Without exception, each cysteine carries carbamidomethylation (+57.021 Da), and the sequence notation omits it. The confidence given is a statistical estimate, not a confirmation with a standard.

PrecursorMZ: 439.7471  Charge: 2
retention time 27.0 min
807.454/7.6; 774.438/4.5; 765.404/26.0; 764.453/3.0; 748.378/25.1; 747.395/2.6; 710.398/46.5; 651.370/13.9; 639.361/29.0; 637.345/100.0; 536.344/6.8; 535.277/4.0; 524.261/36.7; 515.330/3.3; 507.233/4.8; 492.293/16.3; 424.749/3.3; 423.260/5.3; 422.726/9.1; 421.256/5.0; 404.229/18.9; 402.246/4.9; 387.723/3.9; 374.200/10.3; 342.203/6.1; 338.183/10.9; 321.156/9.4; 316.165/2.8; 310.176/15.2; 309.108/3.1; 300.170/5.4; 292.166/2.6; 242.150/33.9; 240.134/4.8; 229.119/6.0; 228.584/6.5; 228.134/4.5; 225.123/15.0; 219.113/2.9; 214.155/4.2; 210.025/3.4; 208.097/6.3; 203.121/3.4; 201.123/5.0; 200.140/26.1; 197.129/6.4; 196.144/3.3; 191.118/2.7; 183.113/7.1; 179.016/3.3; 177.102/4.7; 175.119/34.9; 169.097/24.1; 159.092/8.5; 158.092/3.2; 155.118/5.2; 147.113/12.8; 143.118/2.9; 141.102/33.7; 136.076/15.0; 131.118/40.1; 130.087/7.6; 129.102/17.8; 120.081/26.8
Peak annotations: [(120.08, "F immonium"), (141.10, "a2"), (158.09, "y1-NH3"), (169.10, "b2"), (175.12, "y1"), (240.13, "b3"), (316.17, "internal PAF"), (404.23, "y7^2"), (421.26, "y3"), (492.29, "y4"), (639.36, "y5"), (710.40, "y6"), (807.45, "y7")]
Putative peptide: APAFAFVR [high]
Mods: none | Molecular formula: C43H63N11O9 | Calculated monoisotopic mass: 877.4810 Da | Matched intensity: 31% | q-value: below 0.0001 | Protein: Up-regulator of cell proliferation (URGCP, Q8TCY9) | Position in protein: 260-267 | Taxon: Homo sapiens | Order not shown by the fragments: F6-V7

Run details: Derived from Homo sapiens. Sample details: material: stress granule immunoprecipitate; genotype: FUS P525L; treatment: anti-GFP pull-down (GFP-G3BP1); stress: sodium arsenite 0.5 mM. The proteins were cleaved with trypsin. Fragment spectra were generated by HCD and measured on Orbitrap Exploris 480.